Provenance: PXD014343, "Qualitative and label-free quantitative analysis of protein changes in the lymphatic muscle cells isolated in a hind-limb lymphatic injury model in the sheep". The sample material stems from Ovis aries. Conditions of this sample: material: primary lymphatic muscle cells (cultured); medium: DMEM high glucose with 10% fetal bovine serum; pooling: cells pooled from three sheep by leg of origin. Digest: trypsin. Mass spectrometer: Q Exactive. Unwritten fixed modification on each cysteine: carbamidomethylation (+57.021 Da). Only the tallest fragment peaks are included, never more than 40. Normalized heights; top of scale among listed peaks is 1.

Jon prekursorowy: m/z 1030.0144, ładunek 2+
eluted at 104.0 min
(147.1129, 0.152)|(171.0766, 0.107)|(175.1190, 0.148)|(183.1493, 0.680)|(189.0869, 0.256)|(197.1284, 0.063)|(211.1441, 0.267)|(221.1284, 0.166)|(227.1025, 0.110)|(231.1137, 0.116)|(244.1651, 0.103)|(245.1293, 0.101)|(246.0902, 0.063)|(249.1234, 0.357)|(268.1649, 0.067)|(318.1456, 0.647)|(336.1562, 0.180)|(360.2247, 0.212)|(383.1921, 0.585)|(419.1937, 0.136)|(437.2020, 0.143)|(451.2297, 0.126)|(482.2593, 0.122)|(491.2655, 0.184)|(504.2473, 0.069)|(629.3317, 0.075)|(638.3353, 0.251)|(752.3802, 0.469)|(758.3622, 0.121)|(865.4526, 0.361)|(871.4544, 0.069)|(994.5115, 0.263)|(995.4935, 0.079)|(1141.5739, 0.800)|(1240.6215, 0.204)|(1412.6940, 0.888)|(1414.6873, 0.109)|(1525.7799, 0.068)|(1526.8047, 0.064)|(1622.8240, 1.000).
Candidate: TSFTPIGDVFELNFMNVK - 0.99
PTMs: none
Theoretical neutral mass: 2058.0132 Da
Precursor error: +0.5 ppm
Share of listed intensity explained: 87%
Bonds covered: 13 of 17
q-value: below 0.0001
Order taken from the database: T1-S2, G7-V9, N16-V17
Assignments: {"147.1129": "y_1", "171.0766": "b_2-H2O", "183.1493": "int PI-CO", "189.0869": "b_2", "211.1441": "int PI", "221.1284": "int FT-CO", "231.1137": "int FT-H2O", "246.0902": "int MN", "249.1234": "int FT", "268.1649": "int PIG", "318.1456": "b_3-H2O", "336.1562": "b_3", "360.2247": "y_3", "383.1921": "int PIGD", "419.1937": "b_4-H2O", "437.2020": "b_4", "482.2593": "int PIGDV", "491.2655": "y_4", "504.2473": "int FELN", "629.3317": "b_6-H2O", "638.3353": "y_5", "752.3802": "y_6", "865.4526": "y_7", "994.5115": "y_8", "1141.5739": "y_9", "1412.6940": "y_12", "1525.7799": "y_13", "1622.8240": "y_14"}